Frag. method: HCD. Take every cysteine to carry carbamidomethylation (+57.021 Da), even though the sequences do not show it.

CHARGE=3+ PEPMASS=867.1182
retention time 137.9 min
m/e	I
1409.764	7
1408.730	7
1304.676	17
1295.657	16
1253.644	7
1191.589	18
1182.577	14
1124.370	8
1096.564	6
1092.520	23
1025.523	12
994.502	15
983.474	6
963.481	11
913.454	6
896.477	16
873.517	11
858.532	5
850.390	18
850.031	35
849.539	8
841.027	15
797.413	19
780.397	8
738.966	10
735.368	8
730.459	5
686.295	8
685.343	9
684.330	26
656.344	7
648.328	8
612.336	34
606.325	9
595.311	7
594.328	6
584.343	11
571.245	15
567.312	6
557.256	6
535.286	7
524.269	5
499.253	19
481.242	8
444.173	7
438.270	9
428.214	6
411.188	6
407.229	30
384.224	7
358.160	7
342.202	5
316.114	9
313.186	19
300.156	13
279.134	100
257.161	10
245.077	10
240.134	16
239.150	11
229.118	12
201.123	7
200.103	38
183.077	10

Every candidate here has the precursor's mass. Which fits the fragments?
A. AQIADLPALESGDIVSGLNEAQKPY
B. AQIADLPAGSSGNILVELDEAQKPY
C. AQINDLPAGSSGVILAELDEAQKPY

Option B, AQIADLPAGSSGNILVELDEAQKPY. Matched b and y ions per candidate: 11 for A, 19 for B and 10 for C.

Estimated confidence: 99%
What each peak is:
  183.077 b2-NH3
  200.103 b2
  201.123 int(DL-CO)
  229.118 int(DL)
  245.077 int(DE)
  257.161 int(QK)
  279.134 y2
  300.156 int(IAD)
  313.186 b3
  316.114 int(DEA)
  342.202 int(LVE)
  358.160 int(ELD)
  384.224 b4
  407.229 y3
  428.214 int(QIAD)
  444.173 int(DEAQ)
  481.242 b5-H2O
  499.253 b5
  535.286 y4
  584.343 a6
  594.328 b6-H2O
  595.311 b6-NH3
  606.325 y5
  612.336 b6
  735.368 y6
  850.390 y7
  963.481 y8
  994.502 y19^2
  1092.520 y9
  1182.577 b13
  1191.589 y10
  1295.657 b14
  1304.676 y11
  1408.730 b15